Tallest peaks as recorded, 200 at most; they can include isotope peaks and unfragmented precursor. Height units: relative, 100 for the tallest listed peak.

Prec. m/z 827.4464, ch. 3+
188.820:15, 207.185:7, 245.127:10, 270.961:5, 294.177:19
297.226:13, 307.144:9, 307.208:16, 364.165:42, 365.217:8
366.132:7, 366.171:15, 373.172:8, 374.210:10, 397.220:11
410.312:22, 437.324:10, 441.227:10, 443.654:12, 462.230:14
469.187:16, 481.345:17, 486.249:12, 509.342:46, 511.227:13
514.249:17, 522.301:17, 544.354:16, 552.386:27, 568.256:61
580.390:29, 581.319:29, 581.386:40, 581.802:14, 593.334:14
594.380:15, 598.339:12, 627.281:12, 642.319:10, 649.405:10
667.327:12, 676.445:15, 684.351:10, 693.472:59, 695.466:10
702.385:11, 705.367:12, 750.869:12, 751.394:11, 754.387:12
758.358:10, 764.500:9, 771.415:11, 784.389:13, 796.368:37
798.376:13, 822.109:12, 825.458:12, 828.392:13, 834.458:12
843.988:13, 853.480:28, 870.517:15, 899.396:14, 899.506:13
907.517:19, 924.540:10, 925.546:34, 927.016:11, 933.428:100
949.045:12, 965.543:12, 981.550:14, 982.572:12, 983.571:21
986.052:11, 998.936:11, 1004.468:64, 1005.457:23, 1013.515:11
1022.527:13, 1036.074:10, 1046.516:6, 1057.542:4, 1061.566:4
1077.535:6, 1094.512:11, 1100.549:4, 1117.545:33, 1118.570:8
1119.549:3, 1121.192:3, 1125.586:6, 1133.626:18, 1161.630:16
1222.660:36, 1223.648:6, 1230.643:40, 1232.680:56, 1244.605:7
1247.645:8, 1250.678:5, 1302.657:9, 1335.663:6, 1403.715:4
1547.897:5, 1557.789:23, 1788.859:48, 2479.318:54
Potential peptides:
* (+26)-KGLIAAIC(cam)AGPTALLAHEVGFGC(cam)K (0.60)
Peak labels: 307.144 -> y2; 364.165 -> y3; 511.227 -> y4; 568.256 -> y5; 667.327 -> y6; 796.368 -> y7; 933.428 -> y8; 1004.468 -> y9; 1117.545 -> y10; 1230.643 -> y11; 509.342 -> b5; 580.390 -> b6; 693.472 -> b7; 853.480 -> b8; 924.540 -> b9; 981.550 -> b10; 1250.678 -> b13; 1547.897 -> b16; 907.517 -> b18++; 642.319 -> y12-H2O++; 1013.515 -> y20-NH3++; 307.208 -> b3-H2O; 676.445 -> b7-NH3; 1061.566 -> b11-NH3; 1161.630 -> b12-H2O; 581.319 -> b12-H2O++; 1232.680 -> b13-H2O; 834.458 -> b17-NH3++; 297.226 -> a3; 552.386 -> a6

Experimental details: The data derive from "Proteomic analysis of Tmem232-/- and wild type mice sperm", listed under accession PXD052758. The biological material was derived from Mus musculus. Conditions of this sample: material: sperm from caudal epididymis; time: 8 weeks old; multiplexed genotypes: Tmem232 knockout and wild type. Proteins were subjected to digestion with trypsin. Note that the instrument was timsTOF Pro. The peak lists were processed by MaxQuant, which moves fragments of known charge to their 1+ m/z.